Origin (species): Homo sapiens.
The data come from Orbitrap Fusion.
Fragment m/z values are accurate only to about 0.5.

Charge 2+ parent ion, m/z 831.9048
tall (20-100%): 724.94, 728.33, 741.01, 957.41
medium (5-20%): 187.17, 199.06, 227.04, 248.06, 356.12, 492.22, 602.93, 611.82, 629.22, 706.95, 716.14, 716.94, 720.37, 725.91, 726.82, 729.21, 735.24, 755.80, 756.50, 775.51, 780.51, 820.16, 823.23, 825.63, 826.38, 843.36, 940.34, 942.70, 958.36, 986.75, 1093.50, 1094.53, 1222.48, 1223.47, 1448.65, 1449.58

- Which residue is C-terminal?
  R, arginine.

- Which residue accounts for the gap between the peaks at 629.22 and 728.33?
  A gap of 99.11 fits valine (V), residue mass 99.07.

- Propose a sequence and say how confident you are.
  LTPEEK(+8.01)NDVSENNR(+10.01)
Probability: 99%

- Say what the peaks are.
  724.94 y12²⁺ | 957.41 y8 | 728.33 y6 | 1093.50 y9 | 629.22 y5 | 1448.65 y12 | 775.51 y13²⁺ | 1222.48 y10 | 843.36 y7 | 187.17 a2 | 1094.53 y9 isotope | 729.21 y6 isotope | 1449.58 y12 isotope | 611.82 y10²⁺ | 602.93 y10-H2O²⁺ | 958.36 y8 isotope | 940.34 y8-NH3 | 1223.47 y10 isotope

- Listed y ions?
  y5, y6, y7, y8, y9, y10, y12 and y13.

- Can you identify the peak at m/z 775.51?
  What appears at m/z 775.51 is y13²⁺, namely the last 13 residues (TPEEKNDVSENNR), charge 2+.

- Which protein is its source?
  M-phase phosphoprotein 8 (MPHOSPH8, Q99549), residues 453 to 466.